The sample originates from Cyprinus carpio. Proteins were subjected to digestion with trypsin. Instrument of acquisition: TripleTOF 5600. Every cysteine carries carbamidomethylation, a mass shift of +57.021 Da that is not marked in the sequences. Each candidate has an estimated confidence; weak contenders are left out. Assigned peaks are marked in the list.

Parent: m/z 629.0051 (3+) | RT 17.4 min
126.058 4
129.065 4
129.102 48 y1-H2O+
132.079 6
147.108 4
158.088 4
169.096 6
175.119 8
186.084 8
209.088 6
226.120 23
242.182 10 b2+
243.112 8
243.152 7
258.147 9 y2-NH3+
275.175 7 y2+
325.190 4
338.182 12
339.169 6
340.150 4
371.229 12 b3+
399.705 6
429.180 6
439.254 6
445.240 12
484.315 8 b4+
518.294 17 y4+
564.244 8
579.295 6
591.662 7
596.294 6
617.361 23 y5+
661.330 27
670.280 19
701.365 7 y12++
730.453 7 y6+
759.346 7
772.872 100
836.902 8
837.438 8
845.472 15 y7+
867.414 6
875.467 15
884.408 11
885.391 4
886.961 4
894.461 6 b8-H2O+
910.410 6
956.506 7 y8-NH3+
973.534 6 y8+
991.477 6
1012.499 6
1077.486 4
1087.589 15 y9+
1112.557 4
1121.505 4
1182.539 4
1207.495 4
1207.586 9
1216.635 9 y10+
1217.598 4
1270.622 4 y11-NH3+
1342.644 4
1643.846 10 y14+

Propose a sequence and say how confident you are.
IKEINAENQDLVDKQK
Probability correct: 0.99

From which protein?
Si:ch211-14a17.10 (A0A8C1IGV3), residues 1052 to 1067 (other genes whose proteins hold it: 5).

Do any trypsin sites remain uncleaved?
No cut occurred after K2 and K14, so the count is 2.